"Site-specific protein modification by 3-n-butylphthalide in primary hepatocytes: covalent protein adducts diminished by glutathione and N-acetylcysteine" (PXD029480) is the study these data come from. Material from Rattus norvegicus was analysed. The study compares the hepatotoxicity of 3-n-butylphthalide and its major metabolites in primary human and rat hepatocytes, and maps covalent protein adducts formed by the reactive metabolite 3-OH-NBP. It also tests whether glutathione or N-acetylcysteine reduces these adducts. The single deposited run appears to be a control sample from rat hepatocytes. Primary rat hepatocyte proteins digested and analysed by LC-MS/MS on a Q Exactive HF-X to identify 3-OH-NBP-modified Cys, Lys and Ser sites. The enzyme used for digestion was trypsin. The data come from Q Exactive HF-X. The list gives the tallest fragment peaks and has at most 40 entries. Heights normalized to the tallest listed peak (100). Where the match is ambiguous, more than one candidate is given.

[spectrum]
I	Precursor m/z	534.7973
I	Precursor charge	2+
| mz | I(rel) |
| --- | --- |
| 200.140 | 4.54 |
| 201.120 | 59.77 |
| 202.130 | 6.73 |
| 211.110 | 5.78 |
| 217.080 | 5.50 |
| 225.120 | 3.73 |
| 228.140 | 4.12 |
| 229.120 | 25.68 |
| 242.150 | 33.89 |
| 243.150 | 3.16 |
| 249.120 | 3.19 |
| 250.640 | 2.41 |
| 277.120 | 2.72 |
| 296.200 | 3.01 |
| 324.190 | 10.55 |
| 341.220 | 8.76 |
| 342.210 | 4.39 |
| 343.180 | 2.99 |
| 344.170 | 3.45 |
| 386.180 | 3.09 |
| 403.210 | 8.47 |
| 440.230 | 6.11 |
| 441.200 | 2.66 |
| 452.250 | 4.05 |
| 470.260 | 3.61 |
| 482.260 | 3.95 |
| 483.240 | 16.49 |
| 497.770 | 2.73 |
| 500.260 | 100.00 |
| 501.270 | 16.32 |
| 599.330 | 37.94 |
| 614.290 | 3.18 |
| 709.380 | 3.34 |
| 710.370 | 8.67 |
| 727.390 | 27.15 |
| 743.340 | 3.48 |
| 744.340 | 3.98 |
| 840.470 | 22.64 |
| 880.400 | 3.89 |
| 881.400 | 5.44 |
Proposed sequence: EVLQVPPMR - firm
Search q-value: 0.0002
Protein: NADH dehydrogenase [ubiquinone] flavoprotein 2, mitochondrial (Ndufv2, P19234)
Organism: Rattus norvegicus
Cleavage: one end was not made by the enzyme
Residues the ladder does not order: E1-V2, P7-R9
Explained peaks:
- a2, 201.120
- b2-18, 211.110
- b2, 229.120
- internal LQ, 242.150
- y4^2+, 250.640
- b3-18, 324.190
- y3-17, 386.180
- y3, 403.210
- b4-18, 452.250
- b4, 470.260
- y4-17, 483.240
- y4, 500.260
- y5, 599.330
- y6-17, 710.370
- y6, 727.390
- y7, 840.470